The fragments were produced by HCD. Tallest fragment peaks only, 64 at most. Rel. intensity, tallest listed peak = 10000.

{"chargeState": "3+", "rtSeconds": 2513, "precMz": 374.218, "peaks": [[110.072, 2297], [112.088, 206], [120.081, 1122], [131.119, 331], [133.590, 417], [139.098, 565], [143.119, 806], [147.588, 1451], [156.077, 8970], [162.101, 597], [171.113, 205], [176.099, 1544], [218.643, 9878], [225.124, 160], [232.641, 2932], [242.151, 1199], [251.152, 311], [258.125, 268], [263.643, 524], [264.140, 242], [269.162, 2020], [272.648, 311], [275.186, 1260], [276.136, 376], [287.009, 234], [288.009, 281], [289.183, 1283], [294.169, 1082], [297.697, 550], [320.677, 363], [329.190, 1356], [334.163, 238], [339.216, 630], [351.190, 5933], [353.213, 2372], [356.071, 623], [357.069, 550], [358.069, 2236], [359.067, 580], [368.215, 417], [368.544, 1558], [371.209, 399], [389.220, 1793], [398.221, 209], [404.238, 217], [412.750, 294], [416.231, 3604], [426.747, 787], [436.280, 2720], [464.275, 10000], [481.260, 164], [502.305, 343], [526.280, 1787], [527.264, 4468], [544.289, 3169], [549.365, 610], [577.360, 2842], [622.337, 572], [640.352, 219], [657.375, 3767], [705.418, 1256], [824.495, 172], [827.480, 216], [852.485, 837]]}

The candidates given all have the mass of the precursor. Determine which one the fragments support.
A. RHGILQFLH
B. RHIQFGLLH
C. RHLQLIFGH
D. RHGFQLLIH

RHGILQFLH, labeled A. How many b and y ions match? 20 for A, 7 for B, 4 for C and 9 for D.

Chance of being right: 0.99
Fragment ions:
m/z 110.072: imm H
m/z 112.088: imm R-NH3
m/z 120.081: imm F
m/z 143.119: int GI-CO
m/z 147.588: b2++
m/z 156.077: y1
m/z 171.113: int GI
m/z 176.099: b3++
m/z 232.641: b4++
m/z 242.151: int LQ
m/z 251.152: y2-H2O
m/z 269.162: y2
m/z 272.648: y4++
m/z 276.136: int QF
m/z 289.183: b5++
m/z 294.169: b2
m/z 320.677: y5-NH3++
m/z 329.190: y5++
m/z 334.163: b3-NH3
m/z 351.190: b3
m/z 353.213: b6++
m/z 368.215: parent-H2O+++
m/z 368.544: parent-NH3+++
m/z 389.220: int LQF
m/z 398.221: y3-H2O
m/z 416.231: y3
m/z 426.747: b7++
m/z 436.280: a4
m/z 464.275: b4
m/z 502.305: int ILQF
m/z 526.280: y4-H2O
m/z 527.264: y4-NH3
m/z 544.289: y4
m/z 549.365: a5
m/z 577.360: b5
m/z 640.352: y5-NH3
m/z 657.375: y5
m/z 705.418: b6
m/z 824.495: a7
m/z 827.480: y7
m/z 852.485: b7